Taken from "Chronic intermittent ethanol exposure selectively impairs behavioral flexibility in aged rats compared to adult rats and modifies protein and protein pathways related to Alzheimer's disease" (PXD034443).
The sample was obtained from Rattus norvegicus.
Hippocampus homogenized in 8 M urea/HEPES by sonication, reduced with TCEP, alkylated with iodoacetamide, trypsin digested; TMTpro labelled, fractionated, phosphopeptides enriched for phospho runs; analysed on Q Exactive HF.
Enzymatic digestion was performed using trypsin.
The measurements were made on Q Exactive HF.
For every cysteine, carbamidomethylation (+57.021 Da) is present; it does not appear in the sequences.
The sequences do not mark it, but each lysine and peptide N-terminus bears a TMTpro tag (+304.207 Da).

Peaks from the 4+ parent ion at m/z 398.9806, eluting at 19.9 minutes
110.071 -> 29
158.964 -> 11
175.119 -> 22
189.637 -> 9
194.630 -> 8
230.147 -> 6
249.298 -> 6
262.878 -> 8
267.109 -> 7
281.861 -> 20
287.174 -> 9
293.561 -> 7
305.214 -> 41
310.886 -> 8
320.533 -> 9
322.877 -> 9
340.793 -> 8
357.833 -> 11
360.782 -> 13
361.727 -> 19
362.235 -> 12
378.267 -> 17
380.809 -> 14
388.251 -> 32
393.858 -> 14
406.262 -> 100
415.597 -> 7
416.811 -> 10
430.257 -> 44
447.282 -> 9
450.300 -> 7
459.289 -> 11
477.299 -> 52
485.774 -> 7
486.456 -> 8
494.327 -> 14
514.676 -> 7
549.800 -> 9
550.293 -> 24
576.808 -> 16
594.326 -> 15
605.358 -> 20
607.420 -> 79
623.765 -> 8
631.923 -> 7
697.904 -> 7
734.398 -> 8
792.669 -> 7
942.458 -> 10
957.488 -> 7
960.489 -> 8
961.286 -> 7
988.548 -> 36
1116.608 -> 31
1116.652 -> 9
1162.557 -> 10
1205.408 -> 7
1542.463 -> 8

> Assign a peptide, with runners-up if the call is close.
TAQEHDKR, probability 99%

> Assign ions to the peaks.
- 110.071: H immonium
- 175.119: y1
- 267.109: int EH
- 287.174: y4+++
- 305.214: whole tag
- 361.727: y3++
- 378.267: a1
- 406.262: b1
- 430.257: y4++
- 459.289: b2-H2O
- 477.299: b2
- 485.774: y5-H2O++
- 549.800: y6-H2O++
- 550.293: y6-NH3++
- 594.326: y7++
- 605.358: b3
- 607.420: y2
- 734.398: b4
- 988.548: y5
- 1116.608: y6